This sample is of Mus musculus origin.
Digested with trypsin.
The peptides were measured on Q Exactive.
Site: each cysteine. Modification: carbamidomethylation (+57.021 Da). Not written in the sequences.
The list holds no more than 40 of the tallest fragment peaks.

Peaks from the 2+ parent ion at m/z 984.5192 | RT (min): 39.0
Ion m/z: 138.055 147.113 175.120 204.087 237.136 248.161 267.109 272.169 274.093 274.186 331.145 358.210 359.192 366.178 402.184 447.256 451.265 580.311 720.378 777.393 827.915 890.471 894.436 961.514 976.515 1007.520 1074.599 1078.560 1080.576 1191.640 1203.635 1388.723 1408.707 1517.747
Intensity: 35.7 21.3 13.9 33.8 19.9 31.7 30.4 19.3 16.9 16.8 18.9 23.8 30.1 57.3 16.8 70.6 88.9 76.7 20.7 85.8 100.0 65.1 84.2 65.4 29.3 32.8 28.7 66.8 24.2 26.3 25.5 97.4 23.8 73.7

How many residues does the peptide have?
Residue count: 18.

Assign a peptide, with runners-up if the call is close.
  LTVHEGQELALGCLAQTK | 99%

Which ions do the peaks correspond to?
{"y1": 147.113, "int. VH": 237.136, "y2": 248.161, "int. HE": 267.109, "int. LGC": 331.145, "y3-H2O": 358.210, "y3-NH3": 359.192, "int. VHE": 366.178, "int. ALGC": 402.184, "y4": 447.256, "b4": 451.265, "b5": 580.311, "y6": 720.378, "y7": 777.393, "y15++": 827.915, "y8": 890.471, "b8": 894.436, "y9": 961.514, "b9": 1007.520, "y10": 1074.599, "b10": 1078.560, "b11": 1191.640, "y11": 1203.635, "y13": 1388.723, "b13": 1408.707}

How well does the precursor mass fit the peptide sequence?
+4.7 ppm, based on a calculated m/z of 984.5146.

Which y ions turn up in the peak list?
y1, y2, y4, y6, y7, y8, y9, y10, y11, y13 and y15.

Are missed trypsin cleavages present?
There are none.